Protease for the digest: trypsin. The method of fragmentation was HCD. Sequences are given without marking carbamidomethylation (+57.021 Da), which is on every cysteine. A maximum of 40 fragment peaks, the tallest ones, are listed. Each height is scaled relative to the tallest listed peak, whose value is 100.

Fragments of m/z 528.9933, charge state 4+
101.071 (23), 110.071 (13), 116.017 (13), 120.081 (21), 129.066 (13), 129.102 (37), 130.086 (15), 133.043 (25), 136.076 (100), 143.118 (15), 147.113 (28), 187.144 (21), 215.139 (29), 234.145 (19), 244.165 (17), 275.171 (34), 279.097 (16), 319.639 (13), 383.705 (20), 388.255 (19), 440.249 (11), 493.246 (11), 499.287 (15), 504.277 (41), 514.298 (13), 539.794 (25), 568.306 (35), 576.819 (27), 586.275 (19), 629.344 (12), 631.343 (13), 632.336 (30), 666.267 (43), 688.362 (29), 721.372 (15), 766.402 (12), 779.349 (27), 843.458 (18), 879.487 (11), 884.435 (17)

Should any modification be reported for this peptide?
No modification to report.

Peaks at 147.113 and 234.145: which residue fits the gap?
The residue mass of serine (S) is 87.032, which matches the gap of 87.032.

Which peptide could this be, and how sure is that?
1. DCRYALYDATYETKESK (0.99)

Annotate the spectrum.
- y1-18, 129.102
- y1-17, 130.086
- imm(C(cam)), 133.043
- imm(Y), 136.076
- y1, 147.113
- y2, 234.145
- y8^2, 493.246
- y10^2, 586.275
- b5, 666.267
- y6, 721.372
- b6, 779.349
- y7, 884.435

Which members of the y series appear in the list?
y1, y2, y6, y7, y8 and y10.

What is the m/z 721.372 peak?
For m/z 721.372, the assignment is y6: the last 6 residues (ETKESK), charge 1+.

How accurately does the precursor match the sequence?
The computed m/z is 528.9940; the error is therefore -1.4 ppm.

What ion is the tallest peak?
The peak at m/z 136.076 belongs to imm(Y), i.e. the immonium ion of tyrosine.